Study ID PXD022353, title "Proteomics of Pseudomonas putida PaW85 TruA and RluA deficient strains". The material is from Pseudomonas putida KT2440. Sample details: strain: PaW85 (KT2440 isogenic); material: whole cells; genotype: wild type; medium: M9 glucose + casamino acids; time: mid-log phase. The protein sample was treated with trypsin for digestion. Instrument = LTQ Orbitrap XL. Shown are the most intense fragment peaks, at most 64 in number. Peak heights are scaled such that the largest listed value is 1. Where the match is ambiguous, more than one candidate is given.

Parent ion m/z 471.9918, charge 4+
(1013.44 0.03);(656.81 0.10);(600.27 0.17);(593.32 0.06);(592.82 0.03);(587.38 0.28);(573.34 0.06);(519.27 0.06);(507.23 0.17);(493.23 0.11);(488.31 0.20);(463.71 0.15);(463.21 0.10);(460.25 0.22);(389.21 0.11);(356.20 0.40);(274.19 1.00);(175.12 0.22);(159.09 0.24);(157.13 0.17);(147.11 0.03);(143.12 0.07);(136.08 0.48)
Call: RAQYQNDHWLLADVR (0.99)
Mods: none
Chemical formula: C83H125N27O24
Error: -0.5 ppm
Share of listed intensity explained: 73%
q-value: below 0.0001
Protein match: LPS export ABC transporter permease LptG (PP_0983, Q88P70)
Taxon: Pseudomonas putida
Order not shown by the fragments: R1-Q3, Q5-H8
Fragment annotation: immonium Y = 136.08 | immonium W = 159.09 | y1 = 175.12 | y2 = 274.19 | b3 = 356.20 | y3 = 389.21 | y4 = 460.25 | b8²⁺ = 507.23 | b4 = 519.27 | y5 = 573.34 | b9²⁺ = 600.27 | b10²⁺ = 656.81 | b8 = 1013.44